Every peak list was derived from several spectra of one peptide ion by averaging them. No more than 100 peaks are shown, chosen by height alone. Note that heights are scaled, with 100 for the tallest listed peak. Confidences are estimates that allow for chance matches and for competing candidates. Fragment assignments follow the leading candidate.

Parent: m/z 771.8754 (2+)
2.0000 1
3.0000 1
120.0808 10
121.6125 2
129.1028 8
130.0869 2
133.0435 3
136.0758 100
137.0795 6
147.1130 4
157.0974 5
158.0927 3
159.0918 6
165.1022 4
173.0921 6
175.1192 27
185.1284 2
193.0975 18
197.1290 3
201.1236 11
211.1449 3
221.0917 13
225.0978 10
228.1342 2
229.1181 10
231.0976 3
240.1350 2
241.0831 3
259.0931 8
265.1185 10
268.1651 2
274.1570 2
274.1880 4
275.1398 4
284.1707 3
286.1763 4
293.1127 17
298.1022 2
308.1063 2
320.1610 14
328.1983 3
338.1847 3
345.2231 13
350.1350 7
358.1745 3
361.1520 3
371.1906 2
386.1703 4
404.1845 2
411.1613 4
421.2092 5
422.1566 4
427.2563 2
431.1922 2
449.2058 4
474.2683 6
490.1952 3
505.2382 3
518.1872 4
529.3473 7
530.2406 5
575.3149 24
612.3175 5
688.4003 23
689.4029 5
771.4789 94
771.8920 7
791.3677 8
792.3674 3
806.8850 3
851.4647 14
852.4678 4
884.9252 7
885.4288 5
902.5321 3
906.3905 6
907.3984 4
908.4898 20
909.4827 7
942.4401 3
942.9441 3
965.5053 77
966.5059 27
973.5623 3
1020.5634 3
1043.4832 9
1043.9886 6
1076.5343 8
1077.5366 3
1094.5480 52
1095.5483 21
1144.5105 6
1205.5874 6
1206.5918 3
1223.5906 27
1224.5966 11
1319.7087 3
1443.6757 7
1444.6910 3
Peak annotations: 175.12 y1 +R, 274.19 y2 +V, 345.22 y3 +A, 474.27 y4 +E, 575.31 y5 +T, 688.40 y6 +L, 851.46 y7 +Y, 908.49 y8 +G, 965.51 y9 +G, 1094.55 y10 +E, 1223.59 y11 +E, 1443.68 y13 +GY, 157.10 b2 +VG, 320.16 b3 +Y, 449.21 b4 +E, 158.09 y1-NH3, 328.20 y3-NH3, 1076.53 y10-H2O, 1205.59 y11-H2O, 431.19 b4-H2O, 129.10 a2, 421.21 a4, 193.10 int(GY-CO), 221.09 int(GY), 231.10 int(TE), 241.08 int(EE-H2O), 259.09 int(EE), 265.12 int(YE-CO), 293.11 int(YE), 350.14 int(GYE), 422.16 int(YEE), 136.08 immonium Y, 137.08 immonium Y isotope, 689.40 y6 isotope, 852.47 y7 isotope, 909.48 y8 isotope, 966.51 y9 isotope, 1077.54 y10-H2O isotope, 1095.55 y10 isotope, 1206.59 y11-H2O isotope, 1224.60 y11 isotope, 1444.69 y13 isotope
Interpretation: VGYEEGGYLTEAVR
Est. probability: 99%
Cleavages seen: 13 of 13
Residues the ladder does not order: none

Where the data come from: Species of origin: Escherichia coli. Fragmentation = HCD.